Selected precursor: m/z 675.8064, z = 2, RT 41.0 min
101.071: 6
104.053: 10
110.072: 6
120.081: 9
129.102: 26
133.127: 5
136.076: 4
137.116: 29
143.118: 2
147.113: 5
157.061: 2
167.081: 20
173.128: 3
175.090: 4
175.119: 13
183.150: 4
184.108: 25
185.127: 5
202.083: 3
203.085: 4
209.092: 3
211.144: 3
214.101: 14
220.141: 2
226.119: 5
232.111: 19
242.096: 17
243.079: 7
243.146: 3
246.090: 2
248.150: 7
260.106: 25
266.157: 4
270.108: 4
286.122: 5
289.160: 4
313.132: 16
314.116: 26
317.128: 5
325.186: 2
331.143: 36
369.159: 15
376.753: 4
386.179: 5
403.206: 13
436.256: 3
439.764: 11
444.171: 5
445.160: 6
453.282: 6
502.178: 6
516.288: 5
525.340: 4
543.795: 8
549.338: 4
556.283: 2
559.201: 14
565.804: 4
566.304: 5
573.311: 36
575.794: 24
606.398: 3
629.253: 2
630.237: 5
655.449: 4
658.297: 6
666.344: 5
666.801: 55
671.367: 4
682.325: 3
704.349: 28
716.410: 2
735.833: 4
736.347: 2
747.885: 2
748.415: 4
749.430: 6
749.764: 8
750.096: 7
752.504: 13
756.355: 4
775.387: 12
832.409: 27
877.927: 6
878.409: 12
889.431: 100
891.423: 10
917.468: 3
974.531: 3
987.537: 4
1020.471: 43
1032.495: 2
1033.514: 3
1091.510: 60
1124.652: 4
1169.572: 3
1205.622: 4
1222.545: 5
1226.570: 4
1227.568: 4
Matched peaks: y1 +R (175.119) | y2 +N (289.160) | y3 +N (403.206) | y4 +I (516.288) | y5 +G (573.311) | y6 +M (704.349) | y7 +A (775.387) | y8 +G (832.409) | y9 +G (889.431) | y10 +M (1020.471) | y11 +A (1091.510) | y12 +M (1222.545) | b2 +QM (260.106) | b3 +A (331.143) | y3-NH3 (386.179) | y5-NH3 (556.283) | b2-H2O (242.096) | b2-NH3 (243.079) | b3-H2O (313.132) | b3-NH3 (314.116) | b4-H2O (444.171) | b4-NH3 (445.160) | b5-NH3 (502.178) | b6-NH3 (559.201) | b7-H2O (629.253) | b7-NH3 (630.237) | a1 (101.071) | a2 (232.111) | precursor-H2O²⁺ (666.801) | internal MA-CO (175.090) | internal MA (203.085) | internal MGG (246.090) | internal AMGG (317.128) | imm M (104.053)
Candidate sequences:
#1 QMAMGGAMGINNR, probability 0.99
Calculated mass: 1349.6002 Da; Bonds covered: 12 of 12; Protein match: Non-POU domain-containing octamer-binding protein (NONO, Q15233); Location: 386-398; Protein's organism: Homo sapiens; Precursor neutral mass: 1349.598 Da

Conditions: Biological source: Homo sapiens. Sample conditions: extract: whole proteome; method: triplex SILAC (light/medium/heavy), basic reversed-phase fractionation, Q Exactive; silac mix: light DMSO, medium lenalidomide 1 uM, heavy lenalidomide 10 uM; fraction: 03. Fragmentation used: HCD.